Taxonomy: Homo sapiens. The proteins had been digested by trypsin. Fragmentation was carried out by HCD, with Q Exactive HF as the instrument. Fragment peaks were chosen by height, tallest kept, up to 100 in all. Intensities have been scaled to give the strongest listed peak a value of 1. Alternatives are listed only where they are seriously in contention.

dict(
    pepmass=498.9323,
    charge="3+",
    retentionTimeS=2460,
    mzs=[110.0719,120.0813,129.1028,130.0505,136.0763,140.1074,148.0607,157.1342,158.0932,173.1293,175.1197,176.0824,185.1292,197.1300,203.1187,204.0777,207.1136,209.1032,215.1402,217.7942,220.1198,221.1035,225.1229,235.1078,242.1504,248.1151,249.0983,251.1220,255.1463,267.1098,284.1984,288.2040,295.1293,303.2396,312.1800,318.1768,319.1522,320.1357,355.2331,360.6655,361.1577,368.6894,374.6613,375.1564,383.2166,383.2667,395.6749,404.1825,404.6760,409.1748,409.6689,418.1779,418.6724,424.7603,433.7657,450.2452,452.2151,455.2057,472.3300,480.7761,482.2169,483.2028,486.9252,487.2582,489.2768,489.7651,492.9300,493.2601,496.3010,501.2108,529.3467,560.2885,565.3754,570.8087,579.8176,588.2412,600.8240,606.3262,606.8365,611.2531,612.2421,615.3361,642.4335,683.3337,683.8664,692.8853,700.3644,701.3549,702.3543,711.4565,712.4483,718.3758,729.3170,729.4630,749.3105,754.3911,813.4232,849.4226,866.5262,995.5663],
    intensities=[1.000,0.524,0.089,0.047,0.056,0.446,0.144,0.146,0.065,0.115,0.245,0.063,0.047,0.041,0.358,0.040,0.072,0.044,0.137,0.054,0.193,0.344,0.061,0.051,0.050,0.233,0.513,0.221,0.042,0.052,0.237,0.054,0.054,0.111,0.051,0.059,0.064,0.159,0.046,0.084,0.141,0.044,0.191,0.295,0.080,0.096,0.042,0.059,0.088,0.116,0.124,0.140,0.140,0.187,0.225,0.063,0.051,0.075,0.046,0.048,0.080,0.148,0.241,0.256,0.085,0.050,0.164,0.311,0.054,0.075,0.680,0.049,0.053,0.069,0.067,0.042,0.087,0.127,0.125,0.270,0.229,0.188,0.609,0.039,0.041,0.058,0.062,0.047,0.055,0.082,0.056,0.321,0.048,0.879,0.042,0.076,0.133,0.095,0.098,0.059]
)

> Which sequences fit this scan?
1. QHAYEHSLGK(prop)LR	0.90

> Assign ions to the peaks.
110.0719 Imm-H, 136.0763 Imm-Y, 158.0932 y_1-17, 175.1197 y_1, 207.1136 internal-AY-28, 209.1032 internal-HA, 235.1078 internal-AY, 242.1504 internal-GK(prop), 248.1151 b_2-18, 249.0983 b_2-17, 267.1098 internal-EH, 288.2040 y_2, 319.1522 b_3-18, 320.1357 b_3-17, 355.2331 internal-LGK(prop), 374.6613 b_6-18^2, 375.1564 b_6-17^2, 418.1779 b_7-18^2, 418.6724 b_7-17^2, 424.7603 y_7-18^2, 433.7657 y_7^2, 472.3300 y_3, 482.2169 b_4-18, 483.2028 b_4-17, 489.2768 y_8-18^2, 492.9300 parent-18^3, 493.2601 parent-17^3, 501.2108 internal-HAYE, 529.3467 y_4, 570.8087 y_9-18^2, 579.8176 y_9^2, 606.3262 y_10-18^2, 611.2531 b_5-18, 612.2421 b_5-17, 615.3361 y_10^2, 642.4335 y_5, 683.8664 y_11^2, 711.4565 y_6-18, 729.4630 y_6, 866.5262 y_7, 995.5663 y_8

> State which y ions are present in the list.
y1, y2, y3, y4, y5, y6, y7, y8, y9, y10 and y11.

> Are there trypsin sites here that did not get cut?
There are none.